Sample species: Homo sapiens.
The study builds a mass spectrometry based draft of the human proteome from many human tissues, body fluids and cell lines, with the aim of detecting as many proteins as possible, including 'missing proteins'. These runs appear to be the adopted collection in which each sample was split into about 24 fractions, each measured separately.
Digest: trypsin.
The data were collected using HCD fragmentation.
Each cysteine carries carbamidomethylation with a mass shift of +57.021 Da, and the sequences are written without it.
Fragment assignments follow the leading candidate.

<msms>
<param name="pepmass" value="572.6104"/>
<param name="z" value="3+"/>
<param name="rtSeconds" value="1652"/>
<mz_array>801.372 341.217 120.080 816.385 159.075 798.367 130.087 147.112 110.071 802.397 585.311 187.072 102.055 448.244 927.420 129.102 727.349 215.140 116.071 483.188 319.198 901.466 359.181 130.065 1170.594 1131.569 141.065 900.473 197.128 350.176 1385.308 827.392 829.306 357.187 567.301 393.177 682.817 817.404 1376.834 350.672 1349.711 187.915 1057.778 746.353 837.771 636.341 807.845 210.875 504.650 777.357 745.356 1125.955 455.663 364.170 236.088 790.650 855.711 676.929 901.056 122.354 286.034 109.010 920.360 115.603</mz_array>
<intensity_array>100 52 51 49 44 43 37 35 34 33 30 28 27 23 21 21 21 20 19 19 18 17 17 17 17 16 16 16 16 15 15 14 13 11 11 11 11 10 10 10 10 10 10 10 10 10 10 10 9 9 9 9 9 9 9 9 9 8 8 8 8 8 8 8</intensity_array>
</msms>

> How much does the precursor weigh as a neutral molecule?
By the relation M = (m/z − 1.00728) × 3, M is 1714.809 Da.

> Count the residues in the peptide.
Residues: 14.

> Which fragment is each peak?
- imm E, 102.055
- imm H, 110.071
- a1+, 116.071
- y1-H2O+, 129.102
- y1-NH3+, 130.087
- y1+, 147.112
- a2+, 215.140
- y3+, 319.198
- b5-H2O++, 364.170
- y4+, 448.244
- internal SEHE, 483.188
- b4-H2O+, 567.301
- b4+, 585.311
- b5+, 745.356
- b6-H2O+, 798.367
- y7+, 801.372
- b6+, 816.385

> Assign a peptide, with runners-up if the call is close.
[+42.0106]-TVRWCAVSEHEATK
Probability correct: 99%
Lower-ranked matches: none in contention

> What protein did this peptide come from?
Serotransferrin (TF, P02787), residues 24 to 37.

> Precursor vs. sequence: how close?
The error is -0.2 ppm, given a calculated m/z of 572.6105.

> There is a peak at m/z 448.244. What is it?
mz=448.244; ion=y4+; description=the last 4 residues (EATK), charge 1+

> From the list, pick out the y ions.
y1, y3, y4 and y7.